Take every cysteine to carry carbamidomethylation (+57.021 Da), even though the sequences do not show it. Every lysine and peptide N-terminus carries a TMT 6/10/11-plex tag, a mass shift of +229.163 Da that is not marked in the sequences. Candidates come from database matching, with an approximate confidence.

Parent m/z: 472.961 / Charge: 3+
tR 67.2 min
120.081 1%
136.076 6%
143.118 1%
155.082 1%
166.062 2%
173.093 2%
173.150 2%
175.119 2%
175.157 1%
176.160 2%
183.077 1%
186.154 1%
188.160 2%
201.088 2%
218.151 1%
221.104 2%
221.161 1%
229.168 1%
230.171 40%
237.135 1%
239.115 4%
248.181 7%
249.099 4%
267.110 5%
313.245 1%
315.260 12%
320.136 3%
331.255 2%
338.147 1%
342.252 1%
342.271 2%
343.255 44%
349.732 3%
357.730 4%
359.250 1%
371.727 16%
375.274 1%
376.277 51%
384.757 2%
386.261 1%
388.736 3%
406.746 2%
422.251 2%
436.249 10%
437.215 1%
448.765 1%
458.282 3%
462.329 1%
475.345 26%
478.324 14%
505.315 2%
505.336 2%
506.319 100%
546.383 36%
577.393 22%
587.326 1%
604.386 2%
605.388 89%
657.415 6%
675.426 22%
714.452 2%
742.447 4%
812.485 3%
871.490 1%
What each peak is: 506.319 is b2 | 605.388 is b3 | 376.277 is y1 | 343.255 is b1 | 230.171 is cleaved tag | 546.383 is y3 | 475.345 is y2 | 577.393 is a3 | 675.426 is y4 | 371.727 is b4^2+ | 478.324 is a2 | 315.260 is a1 | 436.249 is b5^2+ | 657.415 is y4-H2O | 136.076 is imm Y | 267.110 is HE internal | 249.099 is HE-H2O internal | 742.447 is b4 | 239.115 is HE-CO internal | 320.136 is HEA-H2O internal | 812.485 is y5 | 406.746 is y5^2+ | 173.093 is EA-CO internal | 201.088 is EA internal | 714.452 is a4 | 338.147 is HEA internal | 237.135 is VH internal | 359.250 is y1-NH3 | 871.490 is b5 | 437.215 is VHEA internal | 183.077 is EA-H2O internal
ID: LYVHEAVK (prob. 0.99)
Modified residues: only the fixed ones
Elemental formula: C61[13C]8H111N13[15N]2O16
Calculated monoisotopic mass: 1415.8542 Da
Matched intensity: 89%
Cleavages seen: 7 of 7
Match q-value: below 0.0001
Protein: Plectin (Plec, Q9QXS1)
Observed mass: 1415.861 Da
Residues the ladder does not order: none

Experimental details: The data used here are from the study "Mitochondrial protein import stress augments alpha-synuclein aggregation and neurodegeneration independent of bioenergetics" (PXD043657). Sample origin: Mus musculus. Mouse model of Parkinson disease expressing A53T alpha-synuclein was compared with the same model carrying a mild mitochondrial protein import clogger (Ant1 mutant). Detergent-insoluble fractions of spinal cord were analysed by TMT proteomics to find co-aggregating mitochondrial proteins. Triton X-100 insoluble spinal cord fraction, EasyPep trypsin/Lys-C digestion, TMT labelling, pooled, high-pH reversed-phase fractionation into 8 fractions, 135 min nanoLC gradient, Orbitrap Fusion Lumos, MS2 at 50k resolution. Sample details: material: spinal cord, Triton X-100 insoluble fraction; extract: 0.5% Triton X-100 insoluble fraction. Enzyme: trypsin. Spectrometer: Orbitrap Fusion Lumos.